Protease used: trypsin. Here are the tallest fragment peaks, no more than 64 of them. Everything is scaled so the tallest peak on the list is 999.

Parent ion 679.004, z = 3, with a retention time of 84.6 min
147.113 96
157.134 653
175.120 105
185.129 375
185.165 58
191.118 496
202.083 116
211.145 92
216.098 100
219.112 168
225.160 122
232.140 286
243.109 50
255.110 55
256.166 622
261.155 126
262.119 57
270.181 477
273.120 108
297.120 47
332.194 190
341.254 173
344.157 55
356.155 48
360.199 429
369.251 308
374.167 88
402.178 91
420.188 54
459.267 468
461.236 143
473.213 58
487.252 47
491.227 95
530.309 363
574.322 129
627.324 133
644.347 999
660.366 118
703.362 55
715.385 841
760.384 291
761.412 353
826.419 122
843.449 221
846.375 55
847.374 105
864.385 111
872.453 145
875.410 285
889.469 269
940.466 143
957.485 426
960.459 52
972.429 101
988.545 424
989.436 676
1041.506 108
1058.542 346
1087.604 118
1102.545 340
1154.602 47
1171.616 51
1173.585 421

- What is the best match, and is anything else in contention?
  AFNSATGSQLTNQANAVQGR
Match probability: 99%
Could also be: -

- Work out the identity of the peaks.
  175.120 = y1, 232.140 = y2, 360.199 = y3, 459.267 = y4, 530.309 = y5, 644.347 = y6, 715.385 = y7, 843.449 = y8, 957.485 = y9, 1058.542 = y10, 1171.616 = y11, 219.112 = b2, 420.188 = b4, 491.227 = b5, 864.385 = b9, 627.324 = y6-NH3, 826.419 = y8-NH3, 940.466 = y9-NH3, 1041.506 = y10-NH3, 1154.602 = y11-NH3, 402.178 = b4-H2O, 473.213 = b5-H2O, 846.375 = b9-H2O, 191.118 = a2, 202.083 = internal NS, 216.098 = internal SQ, 243.109 = internal NQ, 255.110 = internal NSA-H2O, 262.119 = internal FN, 273.120 = internal NSA, 344.157 = internal TNQ, 374.167 = internal NSAT

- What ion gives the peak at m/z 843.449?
  m/z 843.449 is due to y8, that is, the last 8 residues (QANAVQGR), charge 1+.

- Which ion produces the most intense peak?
  Peak at m/z 644.347, assigned y6: the last 6 residues (NAVQGR), charge 1+.